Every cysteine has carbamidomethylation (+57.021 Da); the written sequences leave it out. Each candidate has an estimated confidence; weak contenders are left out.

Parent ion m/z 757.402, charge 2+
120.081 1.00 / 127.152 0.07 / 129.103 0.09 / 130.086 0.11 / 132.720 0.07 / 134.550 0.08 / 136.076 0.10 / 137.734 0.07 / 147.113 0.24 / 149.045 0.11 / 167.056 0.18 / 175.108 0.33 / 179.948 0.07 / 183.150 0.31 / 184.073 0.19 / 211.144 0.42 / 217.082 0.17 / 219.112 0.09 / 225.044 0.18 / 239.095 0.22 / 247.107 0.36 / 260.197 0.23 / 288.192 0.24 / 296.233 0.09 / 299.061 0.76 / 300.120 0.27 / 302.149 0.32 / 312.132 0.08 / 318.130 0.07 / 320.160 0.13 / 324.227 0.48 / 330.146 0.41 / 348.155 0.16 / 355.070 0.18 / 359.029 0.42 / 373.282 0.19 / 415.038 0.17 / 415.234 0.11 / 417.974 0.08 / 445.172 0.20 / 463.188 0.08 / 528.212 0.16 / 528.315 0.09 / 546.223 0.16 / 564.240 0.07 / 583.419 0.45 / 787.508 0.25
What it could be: {"[Formyl]-AFTDTYGFPIIIK": "90%"}
PTMs: formylation on the N-terminus
Chemical formula: C74H108N14O20
Monoisotopic mass: 1512.7864 Da
Intensity explained: 62%
Backbone bonds with an ion: 8 of 12
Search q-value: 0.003
Protein match: Pyruvate carboxylase (KXV57_001557, A0A8H4IDC9)
Organism: Aspergillus fumigatus
Fragment assignments:
120.081 1.00 (imm. F) / 127.152 0.07 (unknown) / 129.103 0.09 (y_1-H2O) / 130.086 0.11 (y_1-NH3) / 132.720 0.07 (unknown) / 134.550 0.08 (unknown) / 136.076 0.10 (imm. Y) / 137.734 0.07 (unknown) / 147.113 0.24 (y_1) / 149.045 0.11 (unknown) / 167.056 0.18 (unknown) / 175.108 0.33 (unknown) / 179.948 0.07 (unknown) / 183.150 0.31 (int. PI-CO) / 184.073 0.19 (unknown) / 211.144 0.42 (int. PI) / 217.082 0.17 (int. TD) / 219.112 0.09 (a_2) / 225.044 0.18 (unknown) / 239.095 0.22 (unknown) / 247.107 0.36 (b_2) / 260.197 0.23 (y_2) / 288.192 0.24 (unknown) / 296.233 0.09 (unknown) / 299.061 0.76 (unknown) / 300.120 0.27 (int. TDT-H2O) / 302.149 0.32 (int. GFP) / 312.132 0.08 (unknown) / 318.130 0.07 (int. TDT) / 320.160 0.13 (a_3) / 324.227 0.48 (int. PII) / 330.146 0.41 (b_3-H2O) / 348.155 0.16 (b_3) / 355.070 0.18 (unknown) / 359.029 0.42 (unknown) / 373.282 0.19 (y_3) / 415.038 0.17 (unknown) / 415.234 0.11 (int. GFPI) / 417.974 0.08 (unknown) / 445.172 0.20 (b_4-H2O) / 463.188 0.08 (b_4) / 528.212 0.16 (unknown) / 528.315 0.09 (unknown) / 546.223 0.16 (b_5-H2O) / 564.240 0.07 (unknown) / 583.419 0.45 (y_5) / 787.508 0.25 (y_7)

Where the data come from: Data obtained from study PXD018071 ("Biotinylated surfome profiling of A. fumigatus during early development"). The sample was obtained from Aspergillus fumigatus CEA10. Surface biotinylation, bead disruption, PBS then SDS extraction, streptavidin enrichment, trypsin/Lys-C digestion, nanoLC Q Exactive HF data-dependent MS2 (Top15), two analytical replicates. Experimental condition: strain: CEA10; extract: SDS buffer extract. Protein digestion was performed with trypsin. For these measurements the instrument was Q Exactive HF.